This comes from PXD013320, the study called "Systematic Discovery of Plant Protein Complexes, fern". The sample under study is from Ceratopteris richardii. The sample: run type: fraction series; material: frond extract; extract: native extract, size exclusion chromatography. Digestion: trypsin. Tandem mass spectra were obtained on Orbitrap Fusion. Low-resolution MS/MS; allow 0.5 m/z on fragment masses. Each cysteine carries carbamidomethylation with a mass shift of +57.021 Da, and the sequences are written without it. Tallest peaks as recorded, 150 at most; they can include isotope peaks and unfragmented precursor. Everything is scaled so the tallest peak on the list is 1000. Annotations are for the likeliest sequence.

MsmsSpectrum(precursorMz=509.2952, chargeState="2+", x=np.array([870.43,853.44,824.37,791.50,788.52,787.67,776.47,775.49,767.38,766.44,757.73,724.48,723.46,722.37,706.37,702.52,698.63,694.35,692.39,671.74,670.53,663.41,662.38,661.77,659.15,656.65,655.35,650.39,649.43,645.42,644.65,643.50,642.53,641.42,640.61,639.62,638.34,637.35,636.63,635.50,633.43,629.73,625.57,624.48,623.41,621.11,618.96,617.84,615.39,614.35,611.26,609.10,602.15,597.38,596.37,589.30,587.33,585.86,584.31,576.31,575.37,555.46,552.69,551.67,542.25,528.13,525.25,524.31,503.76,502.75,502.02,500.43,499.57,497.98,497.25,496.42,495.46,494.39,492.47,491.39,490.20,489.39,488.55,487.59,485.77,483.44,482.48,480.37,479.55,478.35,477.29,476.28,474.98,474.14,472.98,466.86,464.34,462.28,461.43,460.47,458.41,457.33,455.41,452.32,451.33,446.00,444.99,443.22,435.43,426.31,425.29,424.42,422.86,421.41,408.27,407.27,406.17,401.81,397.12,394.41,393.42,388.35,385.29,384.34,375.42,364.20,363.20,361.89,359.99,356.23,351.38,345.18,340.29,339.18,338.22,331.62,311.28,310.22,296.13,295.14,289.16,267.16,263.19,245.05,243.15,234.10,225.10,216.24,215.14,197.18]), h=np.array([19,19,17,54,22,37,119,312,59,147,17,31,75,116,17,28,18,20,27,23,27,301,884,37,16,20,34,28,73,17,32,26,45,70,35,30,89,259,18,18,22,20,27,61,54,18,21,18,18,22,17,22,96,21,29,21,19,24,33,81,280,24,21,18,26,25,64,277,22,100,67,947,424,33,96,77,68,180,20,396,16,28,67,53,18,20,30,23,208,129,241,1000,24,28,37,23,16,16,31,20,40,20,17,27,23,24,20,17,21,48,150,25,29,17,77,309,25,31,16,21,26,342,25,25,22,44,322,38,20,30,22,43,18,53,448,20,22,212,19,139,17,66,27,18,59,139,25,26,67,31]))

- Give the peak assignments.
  {"215.14": "a2", "225.10": "b2-18", "234.10": "y2", "243.15": "b2", "338.22": "b3-18", "345.18": "y3-18", "356.23": "b3", "363.20": "y3", "364.20": "y3+i", "388.35": "y7^2", "425.29": "b4-18", "426.31": "b4-18+i", "476.28": "y4", "477.29": "y4+i", "500.43": "precursor-18^2", "524.31": "b5-18", "525.25": "b5-18+i", "542.25": "b5", "575.37": "y5", "576.31": "y5+i", "637.35": "b6-18", "638.34": "b6-18+i", "655.35": "b6", "662.38": "y6", "663.41": "y6+i", "766.44": "b7-18", "767.38": "b7-18+i", "775.49": "y7", "776.47": "y7+i"}

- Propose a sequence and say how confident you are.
  EIISVLESK, confident

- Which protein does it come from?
  CBM20 domain-containing protein (KP509_33G059200, A0A8T2QRB7), residues 264 to 272.

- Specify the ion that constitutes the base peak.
  The m/z 476.28 peak is y4, meaning the last 4 residues (LESK), charge 1+.

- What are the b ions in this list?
  b2, b3, b5 and b6.

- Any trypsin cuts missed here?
  Count: 0.